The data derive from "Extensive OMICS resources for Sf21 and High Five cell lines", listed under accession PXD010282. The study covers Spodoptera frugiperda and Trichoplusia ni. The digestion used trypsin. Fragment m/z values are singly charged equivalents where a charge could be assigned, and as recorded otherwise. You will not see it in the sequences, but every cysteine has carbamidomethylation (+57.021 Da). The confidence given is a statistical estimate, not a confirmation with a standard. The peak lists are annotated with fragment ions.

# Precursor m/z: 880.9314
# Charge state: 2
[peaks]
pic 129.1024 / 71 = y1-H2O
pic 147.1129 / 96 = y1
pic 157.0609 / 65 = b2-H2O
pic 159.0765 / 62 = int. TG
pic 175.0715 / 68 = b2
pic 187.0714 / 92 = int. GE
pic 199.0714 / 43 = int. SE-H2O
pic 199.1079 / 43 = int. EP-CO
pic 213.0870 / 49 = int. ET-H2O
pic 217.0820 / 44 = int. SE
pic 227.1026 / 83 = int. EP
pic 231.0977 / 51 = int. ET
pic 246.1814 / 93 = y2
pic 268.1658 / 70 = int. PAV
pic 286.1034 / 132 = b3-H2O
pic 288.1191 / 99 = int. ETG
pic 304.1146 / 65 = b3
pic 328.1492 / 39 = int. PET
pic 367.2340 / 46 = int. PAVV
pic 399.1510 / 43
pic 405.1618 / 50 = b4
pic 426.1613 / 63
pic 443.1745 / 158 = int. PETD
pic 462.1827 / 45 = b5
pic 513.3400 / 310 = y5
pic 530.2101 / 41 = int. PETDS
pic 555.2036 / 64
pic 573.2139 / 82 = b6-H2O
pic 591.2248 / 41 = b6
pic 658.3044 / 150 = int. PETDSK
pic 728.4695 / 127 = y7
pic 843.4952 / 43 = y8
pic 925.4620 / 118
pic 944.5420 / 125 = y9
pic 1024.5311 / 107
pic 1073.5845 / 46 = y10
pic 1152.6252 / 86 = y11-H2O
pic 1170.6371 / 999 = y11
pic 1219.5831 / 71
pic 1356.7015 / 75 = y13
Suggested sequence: SSETGEPETDSKPAVVK
Certainty: confident
Modifications: none
Elemental formula: C73H121N19O31
Calculated mass: 1759.8476 Da
Mass error: +0.4 ppm
Share of listed intensity explained: 89%
Neutral mass: 1759.848 Da
Stretches of unproven order: S11-K12, P13-V15